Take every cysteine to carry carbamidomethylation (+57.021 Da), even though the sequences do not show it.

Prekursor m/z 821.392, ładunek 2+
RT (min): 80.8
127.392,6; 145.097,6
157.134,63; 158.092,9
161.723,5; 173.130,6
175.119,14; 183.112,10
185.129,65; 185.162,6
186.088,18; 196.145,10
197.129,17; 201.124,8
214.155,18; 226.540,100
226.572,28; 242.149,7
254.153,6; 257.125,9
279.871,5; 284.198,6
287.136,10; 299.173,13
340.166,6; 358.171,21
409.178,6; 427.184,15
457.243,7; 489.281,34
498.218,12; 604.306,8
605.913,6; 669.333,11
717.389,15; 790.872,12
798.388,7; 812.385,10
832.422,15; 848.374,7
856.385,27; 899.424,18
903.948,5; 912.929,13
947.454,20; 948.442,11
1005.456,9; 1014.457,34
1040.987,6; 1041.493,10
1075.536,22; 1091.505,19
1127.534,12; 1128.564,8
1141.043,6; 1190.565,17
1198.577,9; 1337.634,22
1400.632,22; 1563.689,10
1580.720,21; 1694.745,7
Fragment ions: 158.092: y1-17, 175.119: y1, 214.155: a2, 242.149: b2, 427.184: b4-17, 498.218: b5-17, 669.333: y5, 798.388: y6, 812.385: precursor-18^2, 899.424: y7, 1014.457: y8, 1127.534: y9, 1198.577: y10, 1400.632: y12
Likeliest peptide: QLSDAIDTEAEFFR (0.99)
Elemental formula: C72H108N18O26
Calculated mass: 1640.7682 Da
Explained intensity: 21%
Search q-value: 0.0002
Protein: Dynamin protein dnm1 (FOMPIDRAFT_1026234, S8EXQ4)

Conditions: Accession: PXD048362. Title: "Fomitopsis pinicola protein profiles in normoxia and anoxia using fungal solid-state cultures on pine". The sample originates from Fomitopsis pinicola. Peptides were generated by digestion with trypsin. Source instrument: Orbitrap Exploris 480.